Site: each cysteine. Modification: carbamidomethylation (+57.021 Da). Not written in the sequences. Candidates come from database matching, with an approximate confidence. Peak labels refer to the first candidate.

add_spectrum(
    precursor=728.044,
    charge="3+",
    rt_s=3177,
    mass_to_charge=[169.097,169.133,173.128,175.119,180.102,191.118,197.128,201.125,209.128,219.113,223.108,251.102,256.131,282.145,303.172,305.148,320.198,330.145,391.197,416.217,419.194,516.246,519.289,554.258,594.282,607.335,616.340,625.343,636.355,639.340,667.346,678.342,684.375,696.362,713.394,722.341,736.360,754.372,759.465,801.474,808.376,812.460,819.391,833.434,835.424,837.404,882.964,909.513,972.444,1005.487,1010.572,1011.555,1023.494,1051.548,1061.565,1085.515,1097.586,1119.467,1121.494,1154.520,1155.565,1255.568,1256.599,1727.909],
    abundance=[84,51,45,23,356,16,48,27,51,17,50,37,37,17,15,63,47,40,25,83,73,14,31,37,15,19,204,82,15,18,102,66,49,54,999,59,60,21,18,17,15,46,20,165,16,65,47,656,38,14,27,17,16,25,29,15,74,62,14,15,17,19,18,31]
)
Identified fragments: 175.12 [y1 +R], 519.29 [y5], 616.34 [y6 +P], 713.39 [y7 +P], 812.46 [y8 +V], 909.51 [y9 +P], 1010.57 [y10 +T], 1097.59 [y11 +S], 251.10 [b2 +YS], 419.19 [b4 +PA], 516.25 [b5 +P], 972.44 [b10], 1085.52 [b11 +L], 696.36 [y7-17], 330.15 [b3-18], 223.11 [a2], 391.20 [a4], 169.10 [internal PA], 169.13 [internal PV-28], 173.13 [internal LS-28], 197.13 [internal PV], 201.13 [internal LS], 256.13 [internal SPA], 282.15 [internal PPS], 416.22 [internal SQLS], 554.26 [internal PPSGSQ]
Candidate: YSPAPPSGSQLSTPVPPAVSSR (almost certain)
Modifications: none
Formula: C96H152N26O32
Calculated monoisotopic mass: 2181.1066 Da
Explained intensity: 62%
Cleavages seen: 12 of 21
Protein's organism: Sordaria macrospora
Residues the ladder does not order: Y1-S2, P3-A4, P6-Q10, A18-S21

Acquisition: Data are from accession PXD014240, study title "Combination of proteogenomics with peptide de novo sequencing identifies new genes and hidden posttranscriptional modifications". The sample under study is from Sordaria macrospora. Conditions of this sample: strain: R19027 (wild type); genotype: wild type; genome: PRJNA391581; material: mycelium; time: 7 days; medium: BMM liquid medium; method: trypsin digestion, pH 8. Digestion of the proteins employed trypsin.